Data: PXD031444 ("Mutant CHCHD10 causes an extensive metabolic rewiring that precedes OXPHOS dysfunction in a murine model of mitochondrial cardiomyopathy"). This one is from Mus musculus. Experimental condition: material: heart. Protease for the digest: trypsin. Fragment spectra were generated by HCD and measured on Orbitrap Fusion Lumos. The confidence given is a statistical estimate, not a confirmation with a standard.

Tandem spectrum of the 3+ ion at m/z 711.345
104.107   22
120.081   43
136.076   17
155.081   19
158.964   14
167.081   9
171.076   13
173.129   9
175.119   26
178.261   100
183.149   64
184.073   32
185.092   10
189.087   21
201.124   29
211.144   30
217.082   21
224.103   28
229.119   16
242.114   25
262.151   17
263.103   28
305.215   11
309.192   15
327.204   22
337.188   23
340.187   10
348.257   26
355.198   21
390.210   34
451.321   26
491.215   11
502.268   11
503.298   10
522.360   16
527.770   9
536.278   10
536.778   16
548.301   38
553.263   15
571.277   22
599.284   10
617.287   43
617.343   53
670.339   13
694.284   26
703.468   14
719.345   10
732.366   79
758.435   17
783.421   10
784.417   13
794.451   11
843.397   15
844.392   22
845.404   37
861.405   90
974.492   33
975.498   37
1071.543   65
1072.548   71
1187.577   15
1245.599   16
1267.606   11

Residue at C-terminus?
Arginine [R].

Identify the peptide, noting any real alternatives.
1. TDPGSIFDIDPLEDNIQSR | firm, 99%

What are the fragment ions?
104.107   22 n/a
120.081   43 imm(F)
136.076   17 n/a
155.081   19 n/a
158.964   14 n/a
167.081   9 n/a
171.076   13 n/a
173.129   9 n/a
175.119   26 y1
178.261   100 n/a
183.149   64 n/a
184.073   32 n/a
185.092   10 n/a
189.087   21 a2
201.124   29 n/a
211.144   30 n/a
217.082   21 b2
224.103   28 internal PGS-H2O
229.119   16 n/a
242.114   25 internal PGS
262.151   17 y2
263.103   28 n/a
305.215   11 n/a
309.192   15 n/a
327.204   22 n/a
337.188   23 n/a
340.187   10 internal PLE
348.257   26 n/a
355.198   21 internal PGSI
390.210   34 y3
451.321   26 n/a
491.215   11 internal FDID
502.268   11 internal PGSIF
503.298   10 y4
522.360   16 n/a
527.770   9 y9-NH3^2+
536.278   10 y9^2+
536.778   16 n/a
548.301   38 n/a
553.263   15 b6-H2O
571.277   22 b6
599.284   10 n/a
617.287   43 n/a
617.343   53 y5
670.339   13 n/a
694.284   26 n/a
703.468   14 n/a
719.345   10 n/a
732.366   79 y6
758.435   17 n/a
783.421   10 n/a
784.417   13 n/a
794.451   11 n/a
843.397   15 y7-H2O
844.392   22 y7-NH3
845.404   37 n/a
861.405   90 y7
974.492   33 y8
975.498   37 y8 M+1
1071.543   65 y9
1072.548   71 y9 M+1
1187.577   15 n/a
1245.599   16 n/a
1267.606   11 n/a

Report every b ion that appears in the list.
b2 and b6.

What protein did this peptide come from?
Nebulette (Nebl, B7ZCI2), residues 846 to 864.

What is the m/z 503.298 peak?
The identity of the m/z 503.298 peak is y4: the last 4 residues (IQSR), charge 1+.